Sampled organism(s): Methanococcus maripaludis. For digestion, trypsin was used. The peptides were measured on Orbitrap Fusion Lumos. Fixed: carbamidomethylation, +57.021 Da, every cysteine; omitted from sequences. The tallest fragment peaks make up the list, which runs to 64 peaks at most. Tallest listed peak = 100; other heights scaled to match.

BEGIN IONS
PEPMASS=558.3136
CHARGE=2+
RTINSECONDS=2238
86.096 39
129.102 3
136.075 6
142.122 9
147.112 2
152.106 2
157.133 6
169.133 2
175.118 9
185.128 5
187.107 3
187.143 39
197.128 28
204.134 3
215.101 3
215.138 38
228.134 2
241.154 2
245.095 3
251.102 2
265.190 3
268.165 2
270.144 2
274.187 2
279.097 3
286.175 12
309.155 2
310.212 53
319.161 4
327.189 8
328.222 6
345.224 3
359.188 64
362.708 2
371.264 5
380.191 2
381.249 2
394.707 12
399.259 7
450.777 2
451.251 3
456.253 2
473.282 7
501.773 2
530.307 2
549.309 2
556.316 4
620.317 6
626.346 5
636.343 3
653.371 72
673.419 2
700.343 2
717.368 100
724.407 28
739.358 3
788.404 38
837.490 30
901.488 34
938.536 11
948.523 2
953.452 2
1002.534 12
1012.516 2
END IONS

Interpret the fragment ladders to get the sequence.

For the precursor at m/z 558.3136 in charge state 2+, the neutral mass is 1114.613 Da.

y series, C-terminal residue first, counted from water plus a proton (19.018):
y1 175.118: +156.100 = R
y2 274.187: +99.069 = V
y3 345.224: +71.037 = A
y4 473.282: +128.058 = Q
y5 620.317: +147.035 = M(+15.99)
y6 717.368: +97.051 = P
y7 788.404: +71.036 = A
y8 901.488: +113.084 = L/I
y9 1002.534: +101.046 = T
Mass difference, last y ion to MH+: 113.09 = L/I

b fragments, read from the N-terminus, starting with one proton (1.007):
b2 215.138: +214.131 = a mass that would fit L/I + T
b3 328.222: +113.084 = L/I
b4 399.259: +71.037 = A

The sequence assigned to this spectrum is ITLAPM(ox)QAVR, and its computed mass is 1114.617 Da. The mass differences alone cannot distinguish L from I.

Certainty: 99%
Ions assigned: imm(L/I) at 86.096, int LA-CO at 157.133, y1 at 175.118, int LA at 185.128, a2 at 187.143, b2-H2O at 197.128, b2 at 215.138, int PM(ox) at 245.095, int TLA-H2O at 268.165, y2 at 274.187, int TLA at 286.175, b3-H2O at 310.212, y6-CH4SO^2 at 327.189, b3 at 328.222, y3 at 345.224, y6^2 at 359.188, y7-CH4SO^2 at 362.708, a4 at 371.264, b4-H2O at 381.249, y7^2 at 394.707, b4 at 399.259, y8^2 at 451.251, y4-NH3 at 456.253, y4 at 473.282, y9^2 at 501.773, precursor-H2O^2 at 549.309, y5-CH4SO at 556.316, y5 at 620.317, y6-CH4SO at 653.371, y6-NH3 at 700.343, y6 at 717.368, y7-CH4SO at 724.407, y7 at 788.404, y8-CH4SO at 837.490, y8 at 901.488, y9-CH4SO at 938.536, y9 at 1002.534